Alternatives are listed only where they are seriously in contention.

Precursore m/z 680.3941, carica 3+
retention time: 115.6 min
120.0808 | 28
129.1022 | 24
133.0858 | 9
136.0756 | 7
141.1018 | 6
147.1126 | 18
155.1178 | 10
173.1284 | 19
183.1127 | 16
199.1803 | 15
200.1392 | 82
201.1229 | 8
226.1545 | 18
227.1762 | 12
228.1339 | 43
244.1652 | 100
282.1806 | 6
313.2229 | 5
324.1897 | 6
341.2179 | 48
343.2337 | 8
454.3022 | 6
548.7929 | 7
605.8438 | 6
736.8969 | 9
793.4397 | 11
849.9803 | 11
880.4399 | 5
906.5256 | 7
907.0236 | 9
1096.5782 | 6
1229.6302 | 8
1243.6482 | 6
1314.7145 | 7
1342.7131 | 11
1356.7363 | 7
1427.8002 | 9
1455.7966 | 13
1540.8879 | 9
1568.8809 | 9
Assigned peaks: 147.1126 is y(1) +K, 244.1652 is y(2) +P, 343.2337 is y(3) +V, 736.8969 is y(12)++, 793.4397 is y(13)++ +L, 849.9803 is y(14)++ +L, 906.5256 is y(15)++ +L, 228.1339 is b(2) +NL, 341.2179 is b(3) +L, 454.3022 is b(4) +L, 605.8438 is b(10)++, 129.1022 is y(1)-H2O, 226.1545 is y(2)-H2O, 324.1897 is b(3)-NH3, 200.1392 is a(2), 313.2229 is a(3), 199.1803 is internal-LL-CO, 227.1762 is internal-LL, 120.0808 is immonium F, 907.0236 is y(15)++ M+1
Peptide: NLLLLFDRPQEPLFVPK [99%]
PTMs: none
Elemental formula: C98H155N23O24
Theoretical neutral mass: 2038.1615 Da
Precursor mass error: -0.5 ppm
Backbone bonds with an ion: 8 of 16
From protein: C2H2-type domain-containing protein (GEV33_014143, A0A8J6H666)
Position in protein: 153-169
Observed mass: 2038.160 Da
Order taken from the database: N1-L2, F6-Q10, E11-F14

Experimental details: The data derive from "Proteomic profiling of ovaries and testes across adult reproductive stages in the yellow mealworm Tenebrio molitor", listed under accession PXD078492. The origin of the sample is Tenebrio molitor. Recorded for this sample: material: ovary; time: 1 days post-eclosion. The protein sample was treated with trypsin for digestion. MS instrument: Q Exactive HF | fragmentation: HCD.